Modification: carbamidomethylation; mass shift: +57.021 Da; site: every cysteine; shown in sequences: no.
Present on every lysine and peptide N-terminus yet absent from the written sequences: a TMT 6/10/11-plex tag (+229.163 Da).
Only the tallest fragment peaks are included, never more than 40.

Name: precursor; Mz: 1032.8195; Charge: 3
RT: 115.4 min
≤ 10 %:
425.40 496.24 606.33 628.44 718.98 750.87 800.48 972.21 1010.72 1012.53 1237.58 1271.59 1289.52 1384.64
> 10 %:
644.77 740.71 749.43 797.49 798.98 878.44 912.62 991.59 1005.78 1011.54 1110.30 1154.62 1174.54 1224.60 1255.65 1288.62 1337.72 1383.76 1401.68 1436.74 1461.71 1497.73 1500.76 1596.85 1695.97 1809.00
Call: GPSYEDLYTQNVVINM(ox)DDQEDLHR (secure)
Mods: oxidation on M16
Chemical formula: C129[13C]4H203N34[15N]O48S
Mass error: +0.7 ppm
Bonds covered: 13 of 23
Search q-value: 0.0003
Source protein: General transcription factor IIE subunit 1 (GTF2E1, P29083)
Taxon: Homo sapiens
Peak annotations: y3 425.40 | b7²⁺ 496.24 | a4 606.33 | b9²⁺ 628.44 | y10²⁺ 644.77 | y18³⁺ 740.71 | b11²⁺ 749.43 | y12²⁺ 750.87 | y6 797.49 | b12²⁺ 798.98 | y13²⁺ 800.48 | b6 878.44 | y7 or y15-H2O²⁺ 912.62 | y16²⁺ 972.21 | b7 991.59 | y18²⁺ 1110.30 | b8 1154.62 | y9 1174.54 | b9-H2O 1237.58 | b9 1255.65 | y10-NH3 1271.59 | y10 1288.62 | y10 13C 1289.52 | b10 1383.76 | y11 1401.68 | b23²⁺ 1461.71 | b11 1497.73 | y12 1500.76 | b12 1596.85 | b13 1695.97 | b14 1809.00

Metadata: Taxonomy: Homo sapiens. Enzyme: trypsin. MS/MS on Orbitrap Fusion Lumos, fragmentation by CID. The fragment scans are low resolution (about ±0.5 m/z).